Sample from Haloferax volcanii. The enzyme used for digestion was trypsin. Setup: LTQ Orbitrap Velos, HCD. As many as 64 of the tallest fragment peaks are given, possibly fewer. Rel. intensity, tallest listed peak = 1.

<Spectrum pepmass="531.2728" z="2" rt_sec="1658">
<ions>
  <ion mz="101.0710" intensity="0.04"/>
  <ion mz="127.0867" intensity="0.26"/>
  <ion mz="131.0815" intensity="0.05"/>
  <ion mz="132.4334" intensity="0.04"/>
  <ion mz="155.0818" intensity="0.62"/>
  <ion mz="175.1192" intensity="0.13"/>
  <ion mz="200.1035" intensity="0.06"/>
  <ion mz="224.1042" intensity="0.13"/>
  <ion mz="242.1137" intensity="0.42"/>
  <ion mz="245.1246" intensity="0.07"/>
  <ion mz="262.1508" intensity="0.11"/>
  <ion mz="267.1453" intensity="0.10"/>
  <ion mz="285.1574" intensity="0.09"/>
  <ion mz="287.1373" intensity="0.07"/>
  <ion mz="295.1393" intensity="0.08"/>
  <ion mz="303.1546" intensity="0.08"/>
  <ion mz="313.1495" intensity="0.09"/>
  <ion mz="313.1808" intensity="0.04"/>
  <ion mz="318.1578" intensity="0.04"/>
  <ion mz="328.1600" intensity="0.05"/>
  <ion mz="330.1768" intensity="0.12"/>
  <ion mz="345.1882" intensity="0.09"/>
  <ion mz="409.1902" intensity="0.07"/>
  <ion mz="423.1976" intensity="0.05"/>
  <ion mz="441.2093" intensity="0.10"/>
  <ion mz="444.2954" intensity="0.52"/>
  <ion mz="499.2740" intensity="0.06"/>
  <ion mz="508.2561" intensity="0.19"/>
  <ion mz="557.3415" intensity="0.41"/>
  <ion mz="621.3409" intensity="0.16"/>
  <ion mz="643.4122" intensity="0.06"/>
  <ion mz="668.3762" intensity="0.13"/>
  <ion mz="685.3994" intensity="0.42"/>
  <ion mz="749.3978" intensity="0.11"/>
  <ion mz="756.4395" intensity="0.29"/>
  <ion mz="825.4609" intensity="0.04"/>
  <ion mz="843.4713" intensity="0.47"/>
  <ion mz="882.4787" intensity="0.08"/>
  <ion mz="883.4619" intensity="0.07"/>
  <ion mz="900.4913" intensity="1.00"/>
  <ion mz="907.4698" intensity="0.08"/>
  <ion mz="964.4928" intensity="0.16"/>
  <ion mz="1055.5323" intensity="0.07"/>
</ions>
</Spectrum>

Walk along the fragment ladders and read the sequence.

The neutral mass of the precursor (m/z 531.2728, 2+) is 1060.531 Da.

y-ion ladder, read starting at the C-terminus, from H2O plus a proton (19.018):
y1 175.1192: +156.1014 = R
y2 262.1508: +87.0316 = S
y3 409.1902: +147.0394 = M(+15.99)
y4 508.2561: +99.0659 = V
y5 621.3409: +113.0848 = L/I
y6 749.3978: +128.0569 = Q
y8 907.4698: +158.0720 = possibly A + S, or G + T
y9 964.4928: +57.0230 = G
Intact peptide (MH+) less the final y ion: 97.05 = P

We read the b series from the N-terminus, starting from a proton (1.007):
b2 155.0818: +154.0745 = possibly G + P
b3 242.1137: +87.0319 = S
b4 313.1495: +71.0358 = A
b5 441.2093: +128.0598 = Q

The peptide PGSAQIVM[Oxidation]SR is the match, with a theoretical mass of 1060.534 Da. The masses do not tell L from I, so that choice is not read from the ladders.

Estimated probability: 0.99
Interpreted peaks: 175.1192 -> y1+, 262.1508 -> y2+, 409.1902 -> y3+, 508.2561 -> y4+, 621.3409 -> y5+, 749.3978 -> y6+, 907.4698 -> y8+, 964.4928 -> y9+, 155.0818 -> b2+, 242.1137 -> b3+, 313.1495 -> b4+, 441.2093 -> b5+, 245.1246 -> y2-NH3+, 345.1882 -> y3-CH4SO+, 557.3415 -> y5-CH4SO+, 685.3994 -> y6-CH4SO+, 756.4395 -> y7-CH4SO+, 843.4713 -> y8-CH4SO+, 900.4913 -> y9-CH4SO+, 224.1042 -> b3-H2O+, 295.1393 -> b4-H2O+, 423.1976 -> b5-H2O+, 127.0867 -> a2+, 285.1574 -> a4+, 499.2740 -> precursor-CH4SO++, 287.1373 -> SAQ internal, 101.0710 -> immonium Q